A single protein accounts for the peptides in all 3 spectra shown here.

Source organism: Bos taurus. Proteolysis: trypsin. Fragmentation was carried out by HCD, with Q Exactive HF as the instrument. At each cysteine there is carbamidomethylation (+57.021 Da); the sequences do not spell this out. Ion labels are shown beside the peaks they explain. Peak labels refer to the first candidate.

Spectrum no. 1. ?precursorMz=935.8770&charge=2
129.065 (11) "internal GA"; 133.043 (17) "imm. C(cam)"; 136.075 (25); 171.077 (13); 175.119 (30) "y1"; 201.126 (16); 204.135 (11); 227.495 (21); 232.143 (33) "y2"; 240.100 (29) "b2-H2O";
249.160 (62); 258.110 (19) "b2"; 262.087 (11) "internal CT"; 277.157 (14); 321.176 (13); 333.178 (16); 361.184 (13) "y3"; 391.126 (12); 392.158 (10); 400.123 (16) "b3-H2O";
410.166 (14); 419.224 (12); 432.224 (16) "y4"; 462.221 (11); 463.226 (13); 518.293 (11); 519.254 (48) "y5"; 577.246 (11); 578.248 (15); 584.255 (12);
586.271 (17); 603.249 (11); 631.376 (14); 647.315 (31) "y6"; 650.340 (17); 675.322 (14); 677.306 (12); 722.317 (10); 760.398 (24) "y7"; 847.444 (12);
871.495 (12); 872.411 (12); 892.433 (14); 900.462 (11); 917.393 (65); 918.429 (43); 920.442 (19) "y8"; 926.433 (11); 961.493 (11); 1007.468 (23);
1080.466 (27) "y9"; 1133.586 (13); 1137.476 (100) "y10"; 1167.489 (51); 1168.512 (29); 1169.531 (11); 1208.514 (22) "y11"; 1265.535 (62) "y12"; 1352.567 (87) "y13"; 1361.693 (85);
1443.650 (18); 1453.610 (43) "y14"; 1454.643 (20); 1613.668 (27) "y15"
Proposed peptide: EQCTSGAGCCLQSAEGR, 0.99

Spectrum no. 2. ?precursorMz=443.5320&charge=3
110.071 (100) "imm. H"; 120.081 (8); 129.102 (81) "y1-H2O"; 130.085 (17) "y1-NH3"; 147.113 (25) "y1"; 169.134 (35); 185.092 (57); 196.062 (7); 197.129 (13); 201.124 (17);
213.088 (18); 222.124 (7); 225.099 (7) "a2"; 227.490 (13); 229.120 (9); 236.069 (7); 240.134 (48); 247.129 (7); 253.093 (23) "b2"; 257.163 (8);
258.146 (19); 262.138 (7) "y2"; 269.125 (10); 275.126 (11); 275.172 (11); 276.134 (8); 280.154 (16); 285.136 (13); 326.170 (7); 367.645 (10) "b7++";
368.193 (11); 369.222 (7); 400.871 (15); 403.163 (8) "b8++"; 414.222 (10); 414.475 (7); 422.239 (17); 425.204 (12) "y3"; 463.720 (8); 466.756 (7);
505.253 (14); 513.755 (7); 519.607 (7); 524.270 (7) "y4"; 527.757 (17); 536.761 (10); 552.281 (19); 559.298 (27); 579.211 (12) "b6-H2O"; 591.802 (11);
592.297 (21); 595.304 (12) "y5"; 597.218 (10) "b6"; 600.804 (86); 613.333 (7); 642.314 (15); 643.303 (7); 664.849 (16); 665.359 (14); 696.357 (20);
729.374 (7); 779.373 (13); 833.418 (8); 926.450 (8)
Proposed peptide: DHGESAHAVYDK, 0.99

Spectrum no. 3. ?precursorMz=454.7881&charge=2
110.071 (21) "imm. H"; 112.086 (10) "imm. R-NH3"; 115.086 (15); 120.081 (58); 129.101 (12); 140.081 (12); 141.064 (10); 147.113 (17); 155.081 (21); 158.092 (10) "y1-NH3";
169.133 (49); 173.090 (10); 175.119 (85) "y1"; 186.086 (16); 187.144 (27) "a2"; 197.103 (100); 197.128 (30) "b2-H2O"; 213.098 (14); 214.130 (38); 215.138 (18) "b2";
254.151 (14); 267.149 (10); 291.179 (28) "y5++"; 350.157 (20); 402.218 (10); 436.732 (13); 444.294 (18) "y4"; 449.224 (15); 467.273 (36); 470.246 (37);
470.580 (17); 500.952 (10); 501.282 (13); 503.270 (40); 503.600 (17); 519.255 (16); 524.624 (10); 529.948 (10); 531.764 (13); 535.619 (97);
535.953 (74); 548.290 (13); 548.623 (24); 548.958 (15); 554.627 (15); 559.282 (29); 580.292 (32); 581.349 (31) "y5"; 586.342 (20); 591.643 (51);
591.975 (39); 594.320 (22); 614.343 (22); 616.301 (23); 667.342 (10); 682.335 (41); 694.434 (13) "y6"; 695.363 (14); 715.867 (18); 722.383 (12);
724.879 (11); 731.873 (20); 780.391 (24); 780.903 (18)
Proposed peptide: ITIHGVIR, 0.95

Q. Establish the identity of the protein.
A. Tenascin (TNC, F1MRZ6).